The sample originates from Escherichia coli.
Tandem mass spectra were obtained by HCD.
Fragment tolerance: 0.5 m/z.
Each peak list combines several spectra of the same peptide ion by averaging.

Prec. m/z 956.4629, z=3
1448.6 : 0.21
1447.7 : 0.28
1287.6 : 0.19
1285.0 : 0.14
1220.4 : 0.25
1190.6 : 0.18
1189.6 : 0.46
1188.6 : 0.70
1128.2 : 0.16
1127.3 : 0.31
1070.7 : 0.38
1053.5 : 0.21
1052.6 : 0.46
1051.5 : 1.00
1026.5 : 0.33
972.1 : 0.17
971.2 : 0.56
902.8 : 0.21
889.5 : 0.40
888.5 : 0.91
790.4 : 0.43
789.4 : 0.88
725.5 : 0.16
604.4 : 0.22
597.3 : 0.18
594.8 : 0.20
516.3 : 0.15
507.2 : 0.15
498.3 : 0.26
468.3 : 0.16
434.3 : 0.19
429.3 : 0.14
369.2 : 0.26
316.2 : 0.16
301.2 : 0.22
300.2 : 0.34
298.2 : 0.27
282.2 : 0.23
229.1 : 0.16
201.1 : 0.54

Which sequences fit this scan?
EAVESVLAQHGLADC[Carbamidomethyl]VHYVGQAVSGDR, probability 99%

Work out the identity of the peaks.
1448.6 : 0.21 y13 isotope
1447.7 : 0.28 y13
1287.6 : 0.19 y12
1285.0 : 0.14 y24++
1220.4 : 0.25 y23++
1190.6 : 0.18 ?
1189.6 : 0.46 y11 isotope
1188.6 : 0.70 y11
1128.2 : 0.16 ?
1127.3 : 0.31 y21++
1070.7 : 0.38 y20++
1053.5 : 0.21 ?
1052.6 : 0.46 y10 isotope
1051.5 : 1.00 y10
1026.5 : 0.33 ?
972.1 : 0.17 ?
971.2 : 0.56 y18++
902.8 : 0.21 y17++
889.5 : 0.40 y9 isotope
888.5 : 0.91 y9
790.4 : 0.43 y8 isotope
789.4 : 0.88 y8
725.5 : 0.16 ?
604.4 : 0.22 y6
597.3 : 0.18 b6-H2O
594.8 : 0.20 y11++
516.3 : 0.15 b5
507.2 : 0.15 ?
498.3 : 0.26 b5-H2O
468.3 : 0.16 ?
434.3 : 0.19 y4
429.3 : 0.14 b4
369.2 : 0.26 ?
316.2 : 0.16 ?
301.2 : 0.22 ?
300.2 : 0.34 b3
298.2 : 0.27 ?
282.2 : 0.23 b3-H2O
229.1 : 0.16 ?
201.1 : 0.54 b2

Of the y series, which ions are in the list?
y4, y6, y8, y9, y10, y11, y12, y13, y17, y18, y20, y21, y23 and y24.

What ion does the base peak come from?
Assignment for m/z 1051.5: y10, i.e. the last 10 residues (YVGQAVSGDR), charge 1+.

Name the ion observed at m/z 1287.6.
The ion y12 gives the peak at m/z 1287.6; it corresponds to the last 12 residues (VHYVGQAVSGDR), charge 1+.

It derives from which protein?
Phosphoribosylformylglycinamidine synthase (purL, P15254), residues 937 to 963.